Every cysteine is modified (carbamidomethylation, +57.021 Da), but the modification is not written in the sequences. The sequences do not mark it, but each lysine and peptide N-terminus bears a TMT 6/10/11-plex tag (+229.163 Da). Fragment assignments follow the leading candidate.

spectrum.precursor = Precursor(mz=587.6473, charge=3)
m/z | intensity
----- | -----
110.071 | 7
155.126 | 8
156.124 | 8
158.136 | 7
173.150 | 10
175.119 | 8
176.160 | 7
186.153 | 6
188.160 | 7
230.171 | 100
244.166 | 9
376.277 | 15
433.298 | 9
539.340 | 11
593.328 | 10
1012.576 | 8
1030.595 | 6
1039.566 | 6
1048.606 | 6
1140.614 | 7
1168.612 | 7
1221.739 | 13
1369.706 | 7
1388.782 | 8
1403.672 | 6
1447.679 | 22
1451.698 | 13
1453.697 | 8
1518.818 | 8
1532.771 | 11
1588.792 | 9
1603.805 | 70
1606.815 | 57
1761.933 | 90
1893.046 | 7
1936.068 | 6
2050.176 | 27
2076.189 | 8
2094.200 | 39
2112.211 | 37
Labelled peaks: 230.171 (intact tag), 376.277 (y(1)), 433.298 (y(2)), 593.328 (y(3)), 1039.566 (b(4)), 1140.614 (a(5)), 1168.612 (b(5))
Call: YKCEECGK (confidence 0.90)
PTMs: only the fixed ones
Calculated mass: 1759.9206 Da
Cleavages seen: 4 of 7
Order not shown by the fragments: Y1-E4

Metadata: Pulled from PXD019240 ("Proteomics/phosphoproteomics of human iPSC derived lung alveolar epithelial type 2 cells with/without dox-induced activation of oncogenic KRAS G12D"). Sample source (organism): Homo sapiens. Experimental condition: strain: iPSC line with NKX2-1 GFP and SFTPC tdTomato reporters; material: iPSC-derived alveolar epithelial type 2 cells; genotype: doxycycline-inducible KRAS G12D in AAVS1; extract: whole proteome; tmt mix: doxycycline vs vehicle. Cleaved with trypsin. Data acquired on Q Exactive HF-X. The software merged each recognised isotope cluster into one peak at charge 1.